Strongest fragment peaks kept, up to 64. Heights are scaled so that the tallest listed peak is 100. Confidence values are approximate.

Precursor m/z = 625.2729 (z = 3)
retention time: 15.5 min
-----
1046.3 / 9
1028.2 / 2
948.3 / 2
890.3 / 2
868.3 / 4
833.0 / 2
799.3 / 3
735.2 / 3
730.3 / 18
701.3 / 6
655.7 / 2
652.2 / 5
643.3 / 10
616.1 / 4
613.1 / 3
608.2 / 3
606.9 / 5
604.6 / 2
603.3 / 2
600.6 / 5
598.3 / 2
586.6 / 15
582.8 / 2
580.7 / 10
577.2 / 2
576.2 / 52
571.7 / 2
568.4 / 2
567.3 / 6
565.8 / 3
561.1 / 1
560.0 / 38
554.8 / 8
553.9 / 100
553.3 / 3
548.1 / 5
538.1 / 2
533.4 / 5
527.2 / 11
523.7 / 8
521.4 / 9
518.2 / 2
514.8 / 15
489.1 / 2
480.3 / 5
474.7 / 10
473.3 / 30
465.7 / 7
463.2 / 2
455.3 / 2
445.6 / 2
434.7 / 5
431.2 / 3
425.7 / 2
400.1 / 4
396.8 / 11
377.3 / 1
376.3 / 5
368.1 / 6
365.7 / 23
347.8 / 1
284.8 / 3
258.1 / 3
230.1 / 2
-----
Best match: [TMT6plex]-RS[Phospho]LS[Phospho]GSS[Phospho]PC[Carbamidomethyl]PK[TMT6plex] (prob. 0.85) or [TMT6plex]-RS[Phospho]LS[Phospho]GS[Phospho]SPC[Carbamidomethyl]PK[TMT6plex] (prob. 0.10)
The fragments leave the site open.
Molecular formula: C63[13C]8H125N18[15N]2O30P3S
Calculated monoisotopic mass: 1872.8013 Da
Matched intensity: 25%
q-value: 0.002
Species: Homo sapiens
Neutral mass: 1872.797 Da
Fragment assignments, taking the likeliest candidate:
-----
1046.3 / 9 b7-H3PO4
1028.2 / 2 none
948.3 / 2 none
890.3 / 2 none
868.3 / 4 none
833.0 / 2 none
799.3 / 3 none
735.2 / 3 none
730.3 / 18 y4
701.3 / 6 none
655.7 / 2 none
652.2 / 5 none
643.3 / 10 none
616.1 / 4 none
613.1 / 3 none
608.2 / 3 none
606.9 / 5 none
604.6 / 2 none
603.3 / 2 none
600.6 / 5 none
598.3 / 2 none
586.6 / 15 none
582.8 / 2 none
580.7 / 10 none
577.2 / 2 none
576.2 / 52 none
571.7 / 2 none
568.4 / 2 none
567.3 / 6 none
565.8 / 3 none
561.1 / 1 none
560.0 / 38 none
554.8 / 8 none
553.9 / 100 none
553.3 / 3 b2
548.1 / 5 none
538.1 / 2 none
533.4 / 5 none
527.2 / 11 none
523.7 / 8 b7-H3PO4^2
521.4 / 9 y7^2
518.2 / 2 none
514.8 / 15 none
489.1 / 2 none
480.3 / 5 none
474.7 / 10 none
473.3 / 30 y2
465.7 / 7 none
463.2 / 2 none
455.3 / 2 none
445.6 / 2 none
434.7 / 5 none
431.2 / 3 none
425.7 / 2 none
400.1 / 4 y5-H3PO4^2
396.8 / 11 b5-H3PO4^2
377.3 / 1 y1+i
376.3 / 5 y1
368.1 / 6 b4-H3PO4^2
365.7 / 23 y4^2
347.8 / 1 none
284.8 / 3 b3-H3PO4^2
258.1 / 3 none
230.1 / 2 none
-----

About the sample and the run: Sample origin: Homo sapiens. Sample conditions: strain: HEK293T; material: cells; extract: phosphopeptide enrichment (Fe-NTA); fraction: 3. For digestion, trypsin was used. Measured on Orbitrap Fusion Lumos (CID). The fragment scans are low resolution (about ±0.5 m/z).